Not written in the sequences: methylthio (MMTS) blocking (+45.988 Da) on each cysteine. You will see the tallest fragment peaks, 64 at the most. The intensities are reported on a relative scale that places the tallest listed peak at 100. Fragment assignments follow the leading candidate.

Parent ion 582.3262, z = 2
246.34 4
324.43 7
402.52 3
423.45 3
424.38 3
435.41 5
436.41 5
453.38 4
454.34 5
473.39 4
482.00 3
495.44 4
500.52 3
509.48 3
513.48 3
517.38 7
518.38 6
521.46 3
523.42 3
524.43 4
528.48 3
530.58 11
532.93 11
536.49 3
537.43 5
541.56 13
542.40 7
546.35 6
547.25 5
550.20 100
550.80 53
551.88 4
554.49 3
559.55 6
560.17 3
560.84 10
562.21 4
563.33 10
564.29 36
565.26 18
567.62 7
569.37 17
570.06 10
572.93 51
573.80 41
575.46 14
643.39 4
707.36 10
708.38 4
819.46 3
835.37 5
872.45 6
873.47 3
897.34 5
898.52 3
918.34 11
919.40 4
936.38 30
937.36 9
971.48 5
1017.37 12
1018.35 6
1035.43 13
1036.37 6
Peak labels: 707.36 (y7) | 835.37 (y8) | 936.38 (y9) | 1035.43 (y10) | 918.34 (b9) | 1017.37 (b10) | 572.93 (p-18^2) | 708.38 (y7 iso1) | 937.36 (y9 iso1) | 1036.37 (y10 iso1)
Potential peptides:
#1 KVTQSM[+15.9949]AGVVK [99%]
Modifications: oxidation on M6
Monoisotopic mass: 1162.6380 Da
Precursor error: -0.1 ppm
Matched intensity: 22%
Taxon: Bemisia tabaci
Stretches of unproven order: S5-V9

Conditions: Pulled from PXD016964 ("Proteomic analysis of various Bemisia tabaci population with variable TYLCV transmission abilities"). Species sampled: Bemisia tabaci. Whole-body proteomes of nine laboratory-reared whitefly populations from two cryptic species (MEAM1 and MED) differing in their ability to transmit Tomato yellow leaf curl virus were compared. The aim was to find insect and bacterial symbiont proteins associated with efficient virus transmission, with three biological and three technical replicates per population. Recorded for this sample: material: whole adult insects; medium: cotton seedlings. Peptides were generated by digestion with trypsin. Recorded on LTQ Orbitrap Velos. Fragment m/z values are accurate only to about 0.5.